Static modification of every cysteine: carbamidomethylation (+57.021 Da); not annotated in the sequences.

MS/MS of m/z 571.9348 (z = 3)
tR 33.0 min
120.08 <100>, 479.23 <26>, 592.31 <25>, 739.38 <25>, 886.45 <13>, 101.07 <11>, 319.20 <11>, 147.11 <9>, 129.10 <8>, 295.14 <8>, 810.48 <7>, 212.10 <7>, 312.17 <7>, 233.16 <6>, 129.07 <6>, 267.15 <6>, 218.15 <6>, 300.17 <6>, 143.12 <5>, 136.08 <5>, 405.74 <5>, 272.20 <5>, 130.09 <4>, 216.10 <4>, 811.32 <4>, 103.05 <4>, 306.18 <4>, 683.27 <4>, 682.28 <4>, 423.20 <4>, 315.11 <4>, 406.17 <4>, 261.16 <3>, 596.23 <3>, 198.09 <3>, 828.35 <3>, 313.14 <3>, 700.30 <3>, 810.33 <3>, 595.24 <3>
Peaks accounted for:
147.11,y1 +K
218.15,y2 +A
319.20,y3 +T
479.23,y4 +C
592.31,y5 +I
739.38,y6 +F
886.45,y7 +F
129.07,b2 +AG
828.35,b9
129.10,y1-H2O
130.09,y1-NH3
423.20,b5-H2O
595.24,b7-H2O
596.23,b7-NH3
682.28,b8-H2O
810.33,b9-H2O
811.32,b9-NH3
101.07,a2
198.09,internal NT-H2O
212.10,internal PN
216.10,internal NT
233.16,internal FI-CO
261.16,internal FI
267.15,internal FF-CO
295.14,internal FF
120.08,immonium F
Proposed sequence: AGPNTN(deam)GSQFFICTAK, 95%
Share of listed intensity explained: 82%; Bonds covered: 8 of 15; Residues the ladder does not order: A1-G2, P3-Q9

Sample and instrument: Organism: Homo sapiens. Chromosome-centric human proteome profiling (chromosomes 1, 8 and 20) of two hepatocellular carcinoma cell lines, MHCC97H and HCCLM3. Each cell line lysate was digested, fractionated into 24 reversed-phase fractions and analysed in two technical replicates. Sample details: run type: fraction series; strain: MHCC97H; material: cells; health: hepatocellular carcinoma; method: Q Exactive, data-dependent LC-MS/MS. How were the ions fragmented? By HCD.